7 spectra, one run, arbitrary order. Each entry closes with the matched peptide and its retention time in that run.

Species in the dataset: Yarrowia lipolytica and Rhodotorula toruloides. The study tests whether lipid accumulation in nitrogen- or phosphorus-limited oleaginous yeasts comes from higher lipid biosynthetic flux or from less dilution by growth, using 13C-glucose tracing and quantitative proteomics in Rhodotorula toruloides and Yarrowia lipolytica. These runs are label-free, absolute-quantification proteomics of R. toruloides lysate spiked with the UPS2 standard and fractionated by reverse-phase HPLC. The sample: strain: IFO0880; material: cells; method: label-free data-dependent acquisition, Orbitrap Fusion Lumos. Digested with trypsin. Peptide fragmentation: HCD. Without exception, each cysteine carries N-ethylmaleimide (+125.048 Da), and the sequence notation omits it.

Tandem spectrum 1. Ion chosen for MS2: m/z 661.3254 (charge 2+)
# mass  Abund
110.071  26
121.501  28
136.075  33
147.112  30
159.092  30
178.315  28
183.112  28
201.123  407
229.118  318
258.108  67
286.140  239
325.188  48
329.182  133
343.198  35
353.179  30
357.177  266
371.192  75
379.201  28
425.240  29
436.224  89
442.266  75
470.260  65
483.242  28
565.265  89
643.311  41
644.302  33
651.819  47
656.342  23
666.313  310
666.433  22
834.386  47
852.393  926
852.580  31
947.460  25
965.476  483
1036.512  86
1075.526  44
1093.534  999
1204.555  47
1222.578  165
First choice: VEGAIWTEGTMK [99%]
Fragment assignments:
y10: 1093.53
y7: 852.39
y8: 965.48
a2: 201.12
b2: 229.12
y6: 666.31
b4: 357.18
b3: 286.14
y11: 1222.58
a4: 329.18
y5: 565.27
y4: 436.22
y9: 1036.51
int EGAI: 371.19
a5: 442.27
int EGA: 258.11
b5: 470.26
y7-H2O: 834.39
y10-H2O: 1075.53
y1: 147.11
imm W: 159.09
y8 2+: 483.24
y3: 379.20
y8-H2O: 947.46
b6: 656.34
Retention time: 52.5 min

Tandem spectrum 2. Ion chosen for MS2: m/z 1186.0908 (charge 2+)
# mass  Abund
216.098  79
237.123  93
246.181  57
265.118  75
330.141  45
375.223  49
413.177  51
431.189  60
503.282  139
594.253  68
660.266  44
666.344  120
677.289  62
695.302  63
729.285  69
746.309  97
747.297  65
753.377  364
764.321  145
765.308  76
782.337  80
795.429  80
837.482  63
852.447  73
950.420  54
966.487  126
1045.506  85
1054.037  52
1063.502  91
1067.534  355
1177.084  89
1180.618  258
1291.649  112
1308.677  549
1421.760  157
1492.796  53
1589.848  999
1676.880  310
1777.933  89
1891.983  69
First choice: TYSQNTSPAIQITNVSYGAEVK [99%]
Fragment assignments:
y15: 1589.85
y12: 1308.68
y7: 753.38
y10: 1067.53
y16: 1676.88
y11: 1180.62
y13: 1421.76
b7-H2O: 764.32
y5: 503.28
y9: 966.49
y6: 666.34
y12-NH3: 1291.65
a2: 237.12
b10: 1063.50
p-H2O 2+: 1177.08
y17: 1777.93
b7: 782.34
y15 2+: 795.43
int SQ: 216.10
b7-NH3: 765.31
b2: 265.12
y8: 852.45
y18: 1891.98
b5: 594.25
b6: 695.30
b6-H2O: 677.29
int SQNT: 431.19
y2: 246.18
b9: 950.42
y14: 1492.80
y20 2+: 1054.04
y3: 375.22
int SQN: 330.14
Retention time: 61.4 min

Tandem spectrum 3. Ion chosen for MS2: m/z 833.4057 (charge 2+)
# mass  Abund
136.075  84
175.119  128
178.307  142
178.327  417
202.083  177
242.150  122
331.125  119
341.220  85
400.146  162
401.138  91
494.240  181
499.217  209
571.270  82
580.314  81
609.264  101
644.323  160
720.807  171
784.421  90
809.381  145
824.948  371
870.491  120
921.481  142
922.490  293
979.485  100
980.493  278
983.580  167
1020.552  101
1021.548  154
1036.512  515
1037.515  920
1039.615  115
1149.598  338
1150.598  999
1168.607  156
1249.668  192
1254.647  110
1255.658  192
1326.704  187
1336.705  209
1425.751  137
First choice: SNESVLGGLTVDFGDR [99%]
Fragment assignments:
y10: 1036.51
y11: 1149.60
b5-H2O: 499.22
y4: 494.24
b2: 202.08
b4-H2O: 400.15
y7: 809.38
y1: 175.12
b3: 331.13
y5: 609.26
y9: 979.49
int LGGL: 341.22
Retention time: 79.2 min

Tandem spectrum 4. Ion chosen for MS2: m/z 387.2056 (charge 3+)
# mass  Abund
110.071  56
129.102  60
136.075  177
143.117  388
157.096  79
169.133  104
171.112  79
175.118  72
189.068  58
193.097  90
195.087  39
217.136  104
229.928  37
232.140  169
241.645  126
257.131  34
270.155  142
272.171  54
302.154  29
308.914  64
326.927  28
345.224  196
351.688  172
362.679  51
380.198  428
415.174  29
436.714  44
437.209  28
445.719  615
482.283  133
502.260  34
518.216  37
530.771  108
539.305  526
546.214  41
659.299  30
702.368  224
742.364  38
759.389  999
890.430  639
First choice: VGIMGYGHIGR [99%]
Fragment assignments:
y7: 759.39
y8: 890.43
y8 2+: 445.72
y5: 539.31
y7 2+: 380.20
int GI-CO: 143.12
y6: 702.37
y3: 345.22
imm Y: 136.08
y6 2+: 351.69
y2: 232.14
y5 2+: 270.16
y4: 482.28
y4 2+: 241.65
y10 2+: 530.77
b2: 157.10
int GI: 171.11
y1: 175.12
a2: 129.10
int MG: 189.07
imm H: 110.07
int GH: 195.09
y7-NH3: 742.36
y9 2+: 502.26
int GIM: 302.15
int GYGH: 415.17
y8-NH3 2+: 437.21
Retention time: 45.9 min

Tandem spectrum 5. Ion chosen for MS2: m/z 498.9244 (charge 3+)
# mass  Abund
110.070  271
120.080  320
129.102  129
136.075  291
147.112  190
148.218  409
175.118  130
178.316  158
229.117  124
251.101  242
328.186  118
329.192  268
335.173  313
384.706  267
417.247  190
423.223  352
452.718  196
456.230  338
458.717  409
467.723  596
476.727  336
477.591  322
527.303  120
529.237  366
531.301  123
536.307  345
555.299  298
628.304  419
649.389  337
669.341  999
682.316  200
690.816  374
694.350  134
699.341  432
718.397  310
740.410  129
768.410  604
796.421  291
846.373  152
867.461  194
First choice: QRDEVAM[Oxidation]LIFEK [99%]
Fragment assignments:
b6: 699.34
b5: 628.30
b4: 529.24
y3: 423.22
y4: 536.31
y5: 649.39
p-CH4SO 3+: 477.59
imm F: 120.08
y6: 796.42
b6-NH3: 682.32
y7: 867.46
y1: 147.11
b7: 846.37
y1-H2O: 129.10
Retention time: 58.3 min

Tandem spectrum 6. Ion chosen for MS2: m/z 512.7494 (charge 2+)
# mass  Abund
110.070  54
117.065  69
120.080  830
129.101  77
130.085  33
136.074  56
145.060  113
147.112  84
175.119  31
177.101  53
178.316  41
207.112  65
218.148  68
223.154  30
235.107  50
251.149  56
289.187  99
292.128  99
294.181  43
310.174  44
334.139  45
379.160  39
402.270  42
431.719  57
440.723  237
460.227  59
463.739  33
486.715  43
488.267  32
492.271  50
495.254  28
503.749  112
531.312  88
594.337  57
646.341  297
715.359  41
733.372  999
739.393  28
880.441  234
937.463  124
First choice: SGFSDELAAK [99%]
Fragment assignments:
y7: 733.37
imm F: 120.08
y6: 646.34
y8 2+: 440.72
y8: 880.44
y9: 937.46
b2: 145.06
p-H2O 2+: 503.75
b3: 292.13
y3: 289.19
y5: 531.31
y1: 147.11
y1-H2O: 129.10
a2: 117.07
y2: 218.15
int FS-CO: 207.11
y9-H2O 2+: 460.23
y8-H2O 2+: 431.72
int FS: 235.11
y4: 402.27
y7-H2O: 715.36
b4: 379.16
y1-NH3: 130.09
Retention time: 39.9 min

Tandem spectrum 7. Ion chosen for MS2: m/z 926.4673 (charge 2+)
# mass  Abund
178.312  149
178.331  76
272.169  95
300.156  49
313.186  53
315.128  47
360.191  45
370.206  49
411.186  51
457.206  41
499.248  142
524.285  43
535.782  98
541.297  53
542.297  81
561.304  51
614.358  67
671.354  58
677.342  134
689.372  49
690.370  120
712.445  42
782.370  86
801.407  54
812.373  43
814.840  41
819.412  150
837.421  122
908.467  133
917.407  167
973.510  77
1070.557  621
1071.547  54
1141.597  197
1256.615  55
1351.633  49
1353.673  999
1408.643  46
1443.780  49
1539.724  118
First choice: LAQGEPDAPPFDITQPR [99%]
Fragment assignments:
y12: 1353.67
y9: 1070.56
y10: 1141.60
b5: 499.25
y12 2+: 677.34
y14: 1539.72
y9 2+: 535.78
y2: 272.17
b8: 782.37
y8: 973.51
y5: 614.36
y11: 1256.62
b3: 313.19
b13: 1351.63
b4: 370.21
int QGE: 315.13
int PPFD: 457.21
Retention time: 63.5 min